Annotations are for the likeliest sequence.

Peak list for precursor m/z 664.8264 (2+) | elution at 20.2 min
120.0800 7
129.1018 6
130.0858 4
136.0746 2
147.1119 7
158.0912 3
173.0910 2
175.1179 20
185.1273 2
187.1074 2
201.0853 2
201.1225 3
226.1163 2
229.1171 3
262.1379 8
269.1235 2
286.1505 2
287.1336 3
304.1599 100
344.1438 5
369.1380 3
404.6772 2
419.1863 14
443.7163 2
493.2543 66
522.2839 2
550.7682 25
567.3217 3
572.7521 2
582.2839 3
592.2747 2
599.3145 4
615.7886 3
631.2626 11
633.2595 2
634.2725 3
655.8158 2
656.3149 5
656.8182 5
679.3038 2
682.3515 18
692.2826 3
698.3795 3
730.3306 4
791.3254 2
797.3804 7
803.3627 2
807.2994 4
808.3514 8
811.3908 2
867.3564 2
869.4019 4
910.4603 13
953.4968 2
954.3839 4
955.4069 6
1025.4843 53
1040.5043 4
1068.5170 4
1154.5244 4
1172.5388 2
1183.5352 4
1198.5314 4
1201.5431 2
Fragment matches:
  175.1179 y1 +R
  304.1599 y2 +E
  419.1863 y3 +D
  631.2626 y5 +PD
  730.3306 y6 +V
  443.7163 y7 2+ +R
  493.2543 y8 2+ +V
  550.7682 y9 2+ +D
  229.1171 b2 +ID
  344.1438 b3 +D
  599.3145 b5 +VR
  698.3795 b6 +V
  910.4603 b8 +PD
  1025.4843 b9 +D
  1154.5244 b10 +E
  158.0912 y1-NH3
  286.1505 y2-H2O
  287.1336 y2-NH3
  869.4019 y7-NH3
  1198.5314 y10-NH3
  582.2839 b5-NH3
  201.1225 a2
  655.8158 precursor-H2O 2+
  656.3149 precursor-NH3 2+
  656.8182 precursor-NH3 2+ isotope
Ranking:
1. IDDVRVPDDER, probability 99%
Modified residues: none
Molecular formula: C54H89N17O22
Calculated mass: 1327.6368 Da
Bond coverage: 8 of 10
Protein match: T-complex protein 1 subunit epsilon (cct-5, P47209)

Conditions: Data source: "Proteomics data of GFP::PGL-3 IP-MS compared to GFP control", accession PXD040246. Sample organism: Caenorhabditis elegans. Proteins were subjected to digestion with trypsin. Acquired on Orbitrap Exploris 480 with HCD.